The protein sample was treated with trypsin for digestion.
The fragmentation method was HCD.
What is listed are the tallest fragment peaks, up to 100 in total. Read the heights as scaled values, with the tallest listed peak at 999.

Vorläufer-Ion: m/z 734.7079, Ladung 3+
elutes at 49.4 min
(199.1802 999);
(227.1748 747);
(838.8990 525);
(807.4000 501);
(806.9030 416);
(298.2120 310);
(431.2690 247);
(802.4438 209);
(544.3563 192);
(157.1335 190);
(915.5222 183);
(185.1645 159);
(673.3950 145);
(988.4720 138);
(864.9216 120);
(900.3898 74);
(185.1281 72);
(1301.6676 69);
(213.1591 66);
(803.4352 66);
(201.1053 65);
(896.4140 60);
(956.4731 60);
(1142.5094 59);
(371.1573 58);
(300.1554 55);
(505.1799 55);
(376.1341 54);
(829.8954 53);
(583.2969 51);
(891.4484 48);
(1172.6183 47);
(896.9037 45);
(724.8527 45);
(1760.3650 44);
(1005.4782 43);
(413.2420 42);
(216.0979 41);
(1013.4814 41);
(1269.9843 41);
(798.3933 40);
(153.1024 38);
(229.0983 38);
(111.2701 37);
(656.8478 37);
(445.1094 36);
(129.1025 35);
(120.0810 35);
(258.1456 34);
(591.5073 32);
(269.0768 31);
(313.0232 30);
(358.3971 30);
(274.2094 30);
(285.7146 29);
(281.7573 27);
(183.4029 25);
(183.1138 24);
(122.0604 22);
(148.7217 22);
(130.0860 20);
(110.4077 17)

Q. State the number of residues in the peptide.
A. 18 residues long.

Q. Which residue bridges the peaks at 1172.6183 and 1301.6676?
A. The spacing of 129.0493 matches glutamate (E), whose residue mass is 129.0426.

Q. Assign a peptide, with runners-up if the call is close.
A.
1) LLALDPMM[+15.9949]EQEIEEIRQK, probability 95%

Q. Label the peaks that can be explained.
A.
199.1802 a2
227.1748 b2
838.8990 y13^2+
807.4000 y13-CH4SO^2+ M+1
806.9030 y13-CH4SO^2+
298.2120 b3
431.2690 y3
802.4438 y6
544.3563 y4
157.1335 LA-CO internal
915.5222 y7
673.3950 y5
988.4720 y16^2+
185.1281 LA internal
1301.6676 y10
201.1053 PM-CO internal
896.4140 y14^2+
956.4731 y16-CH4SO^2+
300.1554 ALD internal
505.1799 PMM[+15.9949]E internal
376.1341 PMM[+15.9949] internal
829.8954 y13-H2O^2+
1172.6183 y9
724.8527 y11^2+
229.0983 PM internal
129.1025 y1-H2O
258.1456 y2-NH3
130.0860 y1-NH3

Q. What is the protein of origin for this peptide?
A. Serine/threonine-protein kinase 4 (STK4, Q13043), residues 448 to 465.

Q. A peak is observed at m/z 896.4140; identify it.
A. m/z 896.4140 is due to y14^2+, that is, the last 14 residues (DPMMEQEIEEIRQK), charge 2+.

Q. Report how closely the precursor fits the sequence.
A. Calculated m/z 734.7097 implies an error of -2.4 ppm.